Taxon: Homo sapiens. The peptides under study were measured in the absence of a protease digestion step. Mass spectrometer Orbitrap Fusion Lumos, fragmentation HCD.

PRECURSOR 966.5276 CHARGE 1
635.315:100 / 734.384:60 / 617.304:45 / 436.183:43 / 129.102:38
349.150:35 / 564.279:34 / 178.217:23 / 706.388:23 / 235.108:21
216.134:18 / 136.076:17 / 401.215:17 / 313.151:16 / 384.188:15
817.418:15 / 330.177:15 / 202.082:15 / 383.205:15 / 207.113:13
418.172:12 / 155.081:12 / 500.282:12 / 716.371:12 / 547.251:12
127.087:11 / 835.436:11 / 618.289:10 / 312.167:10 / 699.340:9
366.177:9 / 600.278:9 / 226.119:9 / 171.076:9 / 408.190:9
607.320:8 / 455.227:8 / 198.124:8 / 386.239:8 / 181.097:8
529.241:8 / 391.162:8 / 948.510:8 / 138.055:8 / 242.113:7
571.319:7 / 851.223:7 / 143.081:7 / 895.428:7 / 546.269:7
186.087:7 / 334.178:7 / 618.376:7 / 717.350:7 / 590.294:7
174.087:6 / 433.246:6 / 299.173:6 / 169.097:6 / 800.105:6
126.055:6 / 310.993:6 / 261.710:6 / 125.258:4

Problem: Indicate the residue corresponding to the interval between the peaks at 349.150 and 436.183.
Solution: The spacing comes out at 87.033. That corresponds to serine (S), residue mass 87.032.

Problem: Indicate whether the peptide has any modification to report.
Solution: No, none to report.

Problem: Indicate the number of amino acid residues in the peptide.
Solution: Peptide length = 9 residues.

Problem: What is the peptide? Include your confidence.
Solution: YANSKAVTL (secure)

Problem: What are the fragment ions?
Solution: 136.076 is immonium Y, 174.087 is int NS-CO, 186.087 is int AN, 198.124 is int SK-H2O, 202.082 is int NS, 207.113 is a2+, 216.134 is int SK, 235.108 is b2+, 312.167 is int NSK-H2O, 330.177 is int NSK, 349.150 is b3+, 386.239 is int SKAV, 401.215 is int ANSK, 408.190 is a4+, 418.172 is b4-H2O+, 436.183 is b4+, 546.269 is b5-H2O+, 547.251 is b5-NH3+, 564.279 is b5+, 607.320 is a6+, 617.304 is b6-H2O+, 618.289 is b6-NH3+, 618.376 is y6+, 635.315 is b6+, 706.388 is a7+, 716.371 is b7-H2O+, 717.350 is b7-NH3+, 734.384 is b7+, 817.418 is b8-H2O+, 835.436 is b8+, 948.510 is precursor-H2O+

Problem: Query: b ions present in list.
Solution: b2, b3, b4, b5, b6, b7 and b8.

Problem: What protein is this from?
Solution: WD repeat-containing protein 82 (WDR82, Q6UXN9), residues 235 to 243.